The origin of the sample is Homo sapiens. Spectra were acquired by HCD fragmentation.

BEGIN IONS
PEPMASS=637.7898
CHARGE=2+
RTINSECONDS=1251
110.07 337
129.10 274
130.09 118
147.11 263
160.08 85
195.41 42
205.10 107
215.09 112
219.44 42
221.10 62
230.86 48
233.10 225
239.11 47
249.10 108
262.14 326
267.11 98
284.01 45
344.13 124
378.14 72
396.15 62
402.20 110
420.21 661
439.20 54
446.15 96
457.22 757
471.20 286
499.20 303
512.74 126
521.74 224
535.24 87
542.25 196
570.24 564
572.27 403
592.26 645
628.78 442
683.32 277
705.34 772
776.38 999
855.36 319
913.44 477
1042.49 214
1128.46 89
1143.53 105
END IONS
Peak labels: 147.11 (y1), 262.14 (y2), 420.21 (y4), 535.24 (y5), 592.26 (y6), 705.34 (y7), 776.38 (y8), 913.44 (y9), 457.22 (y9^2), 1042.49 (y10), 521.74 (y10^2), 1143.53 (y11), 572.27 (y11^2), 233.10 (b2), 499.20 (b4), 570.24 (b5), 683.32 (b6), 855.36 (b8), 1128.46 (b11), 129.10 (y1-H2O), 130.09 (y1-NH3), 402.20 (y4-H2O), 512.74 (y10-H2O^2), 215.09 (b2-H2O), 344.13 (b3-H2O), 205.10 (a2), 471.20 (a4), 628.78 (parent-H2O^2), 239.11 (int(EH-CO)), 249.10 (int(EH-H2O)), 267.11 (int(EH)), 439.20 (int(TEHA)), 110.07 (imm. H)
Putative peptide: MTEHALGDGTDK
Estimated confidence: confident
Chemical formula: C51H83N15O21S
Theoretical neutral mass: 1273.5609 Da
Share of listed intensity explained: 93%
Cleavages seen: 10 of 11
Species: Homo sapiens
Precursor neutral mass: 1273.565 Da